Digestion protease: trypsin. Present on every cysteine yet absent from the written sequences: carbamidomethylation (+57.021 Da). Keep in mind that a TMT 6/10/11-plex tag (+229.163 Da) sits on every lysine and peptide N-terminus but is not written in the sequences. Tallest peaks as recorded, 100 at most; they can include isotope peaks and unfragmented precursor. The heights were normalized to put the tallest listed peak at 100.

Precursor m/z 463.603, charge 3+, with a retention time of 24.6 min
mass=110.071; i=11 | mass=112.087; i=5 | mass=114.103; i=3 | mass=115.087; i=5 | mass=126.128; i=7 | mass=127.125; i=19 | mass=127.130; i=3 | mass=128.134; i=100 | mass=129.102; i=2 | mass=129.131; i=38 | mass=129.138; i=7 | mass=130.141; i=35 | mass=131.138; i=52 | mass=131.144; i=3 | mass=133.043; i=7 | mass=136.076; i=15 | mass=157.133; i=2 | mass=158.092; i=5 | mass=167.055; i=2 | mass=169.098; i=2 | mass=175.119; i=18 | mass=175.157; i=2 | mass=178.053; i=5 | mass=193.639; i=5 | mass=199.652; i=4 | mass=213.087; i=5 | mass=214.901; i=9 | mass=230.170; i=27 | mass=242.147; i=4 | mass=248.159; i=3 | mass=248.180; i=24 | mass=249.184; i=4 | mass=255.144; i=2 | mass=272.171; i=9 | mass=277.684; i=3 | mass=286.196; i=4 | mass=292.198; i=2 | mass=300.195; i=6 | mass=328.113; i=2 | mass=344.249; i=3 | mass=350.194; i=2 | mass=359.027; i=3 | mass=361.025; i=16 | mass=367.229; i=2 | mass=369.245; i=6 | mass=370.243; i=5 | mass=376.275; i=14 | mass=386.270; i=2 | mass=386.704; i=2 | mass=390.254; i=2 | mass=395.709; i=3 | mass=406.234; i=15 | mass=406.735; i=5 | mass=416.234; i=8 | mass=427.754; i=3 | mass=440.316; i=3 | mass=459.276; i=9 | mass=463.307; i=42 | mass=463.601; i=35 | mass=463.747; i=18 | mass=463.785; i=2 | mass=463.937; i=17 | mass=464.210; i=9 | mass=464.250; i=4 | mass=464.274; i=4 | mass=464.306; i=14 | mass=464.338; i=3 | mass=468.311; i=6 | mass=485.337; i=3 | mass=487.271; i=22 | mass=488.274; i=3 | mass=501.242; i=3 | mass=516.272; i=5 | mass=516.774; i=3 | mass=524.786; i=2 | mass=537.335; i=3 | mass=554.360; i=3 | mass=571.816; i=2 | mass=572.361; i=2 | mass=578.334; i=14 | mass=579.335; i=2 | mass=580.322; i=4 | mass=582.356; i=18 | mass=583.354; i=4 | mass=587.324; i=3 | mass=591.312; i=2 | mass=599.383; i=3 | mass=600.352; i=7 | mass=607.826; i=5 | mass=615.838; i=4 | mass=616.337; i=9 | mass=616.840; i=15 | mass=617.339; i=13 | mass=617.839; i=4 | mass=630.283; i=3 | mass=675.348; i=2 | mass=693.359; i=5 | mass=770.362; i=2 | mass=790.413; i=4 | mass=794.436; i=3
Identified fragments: {"376.275": "y1", "578.334": "y3", "693.359": "y4", "790.413": "y5", "395.709": "y5^2", "386.270": "b1", "193.639": "b1^2", "485.337": "b2", "599.383": "b3", "300.195": "b3^2", "406.234": "b5^2", "675.348": "y4-H2O", "386.704": "y5-H2O^2", "468.311": "b2-NH3", "582.356": "b3-NH3", "794.436": "b5-NH3", "463.601": "prec^3", "328.113": "internal PDD", "112.087": "immonium R-NH3", "230.170": "intact tag", "126.128": "reporter", "127.125": "reporter", "127.130": "reporter", "128.134": "reporter", "129.131": "reporter", "129.138": "reporter", "130.141": "reporter", "131.138": "reporter", "131.144": "reporter", "406.735": "b5^2 13C", "463.937": "prec^3 13C", "464.274": "prec^3 13C2", "579.335": "y3 13C", "583.354": "b3-NH3 13C"}
ID: RVNPDDSK, probability 99%
PTMs: only the fixed ones; Share of listed intensity explained: 52%